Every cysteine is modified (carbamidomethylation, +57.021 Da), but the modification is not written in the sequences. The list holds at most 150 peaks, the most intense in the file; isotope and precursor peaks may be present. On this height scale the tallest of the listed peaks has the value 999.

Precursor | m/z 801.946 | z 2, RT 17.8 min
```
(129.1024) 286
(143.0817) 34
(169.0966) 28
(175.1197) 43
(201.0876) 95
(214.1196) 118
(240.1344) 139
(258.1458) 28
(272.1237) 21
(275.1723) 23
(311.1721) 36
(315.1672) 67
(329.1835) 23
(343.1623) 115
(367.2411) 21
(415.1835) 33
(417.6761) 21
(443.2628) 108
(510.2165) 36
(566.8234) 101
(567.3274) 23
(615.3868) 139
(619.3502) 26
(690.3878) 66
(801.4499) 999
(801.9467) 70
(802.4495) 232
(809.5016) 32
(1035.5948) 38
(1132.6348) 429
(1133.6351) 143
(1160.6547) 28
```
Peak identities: y3 +AGK = 275.1723, y5 +PA = 443.2628, y11 = 1035.5948, y12 +P = 1132.6348, y12(2+) = 566.8234, b2 +AA = 143.0817, b3 +A = 214.1196, b4 +E = 343.1623, y1-18 = 129.1024, y3-17 = 258.1458, y4-17 = 329.1835, a4 = 315.1672, prec(2+) = 801.9467, internal-AP = 169.0966, internal-AE = 201.0876, internal-APA = 240.1344, internal-AAE = 272.1237, internal-APAA = 311.1721, internal-PPEPVV = 619.3502, y12(2+) 13C = 567.3274, y12 13C = 1133.6351
Peptide matches:
- AAAEKPPEPVVAPAAGK (prob. 0.99)
Mods: none
Elemental formula: C72H119N19O22
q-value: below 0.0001
Species: Myxococcus xanthus
Precursor neutral mass: 1601.877 Da

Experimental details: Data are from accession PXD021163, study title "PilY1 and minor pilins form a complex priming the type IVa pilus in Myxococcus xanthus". The sample derives from Myxococcus xanthus DK 1622. Sample conditions: strain: DK1622 derivative. The enzyme used for digestion was trypsin. These spectra were measured on Q Exactive.